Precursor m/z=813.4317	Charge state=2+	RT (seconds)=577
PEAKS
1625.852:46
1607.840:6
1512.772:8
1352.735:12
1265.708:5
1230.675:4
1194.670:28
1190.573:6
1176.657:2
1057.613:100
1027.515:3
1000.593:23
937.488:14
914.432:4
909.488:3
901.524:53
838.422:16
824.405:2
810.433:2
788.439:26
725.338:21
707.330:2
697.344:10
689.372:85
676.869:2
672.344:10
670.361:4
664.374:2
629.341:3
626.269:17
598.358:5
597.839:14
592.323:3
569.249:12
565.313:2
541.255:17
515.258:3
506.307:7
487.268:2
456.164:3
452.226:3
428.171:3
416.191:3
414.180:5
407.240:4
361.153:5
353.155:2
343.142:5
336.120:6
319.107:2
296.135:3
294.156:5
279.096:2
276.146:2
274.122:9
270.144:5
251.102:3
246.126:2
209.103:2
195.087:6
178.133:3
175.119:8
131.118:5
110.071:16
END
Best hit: LC(+57.02)SAHGVLVPGGFGVR
How sure: almost certain, 99%
Modified residues: carbamidomethylation on C2
Mass error: -1.2 ppm
Matched intensity: 88%
Cleavages seen: 11 of 15
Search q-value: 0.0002
Assignments: y_1+ 175.119, y_6+ 592.323, y_7+ 689.372, y_8+ 788.439, y_9+ 901.524, y_10+ 1000.593, y_11+ 1057.613, y_12+ 1194.670, y_12++ 597.839, y_13+ 1265.708, y_14+ 1352.735, y_14++ 676.869, y_15+ 1512.772, b_2+ 274.122, b_3+ 361.153, b_5+ 569.249, b_6+ 626.269, b_7+ 725.338, b_8+ 838.422, b_9+ 937.488, y_7-NH3+ 672.344, b_3-H2O+ 343.142, b_4-H2O+ 414.180, b_7-H2O+ 707.330, a_2+ 246.126, a_5+ 541.255, a_7+ 697.344, a_8+ 810.433, prec+ 1625.852, internal HG 195.087, internal AH 209.103, internal HGV 294.156, internal SAH 296.135, internal C(+57.02)SA 319.107, internal SAHG 353.155, internal HGVL 407.240, internal PGGFG 416.191, internal C(+57.02)SAH 456.164, internal PGGFGV 515.258, Imm-H 110.071

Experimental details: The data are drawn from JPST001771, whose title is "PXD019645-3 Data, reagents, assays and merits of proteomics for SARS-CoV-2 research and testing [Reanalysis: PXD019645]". Sample conditions: material: cells. The sample was digested using trypsin. Data were collected on Orbitrap Fusion Lumos.